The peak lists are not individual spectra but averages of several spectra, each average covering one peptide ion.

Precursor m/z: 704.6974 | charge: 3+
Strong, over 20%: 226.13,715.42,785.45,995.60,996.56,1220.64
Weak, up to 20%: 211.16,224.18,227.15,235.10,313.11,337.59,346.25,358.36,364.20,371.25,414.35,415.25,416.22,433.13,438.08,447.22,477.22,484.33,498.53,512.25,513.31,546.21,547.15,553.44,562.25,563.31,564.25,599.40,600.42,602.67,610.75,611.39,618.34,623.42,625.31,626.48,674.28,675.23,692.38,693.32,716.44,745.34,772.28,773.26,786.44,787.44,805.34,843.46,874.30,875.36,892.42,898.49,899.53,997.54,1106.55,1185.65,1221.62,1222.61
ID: M[+15.9949]SELSQLSPQPL[+6.0201]WDIFAK (confidence 99%)
PTMs: oxidation on M1 and a heavy SILAC label on L12 | Molecular formula: C90[13C]6H148N22O29S | Matched intensity: 47% | Bond coverage: 10 of 17 | Residues whose order the peaks leave open: M1-S2, L12-K18
Explained peaks: b2 235.10; b3 364.20; b4 477.22; y8(2+) 498.53; b5-18 546.21; y9(2+) 562.25; b5 564.25; b6-18 674.28; b6 692.38; b6 iso1 693.32; b7 805.34; b8 892.42; y7 898.49; y7 iso1 899.53; y8 995.60; y8 iso1 996.56; y10 1220.64; y10 iso1 1221.62

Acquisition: Derived from Escherichia coli. The experiment used HCD for fragmentation. Expect fragment mass errors of up to 0.5 m/z.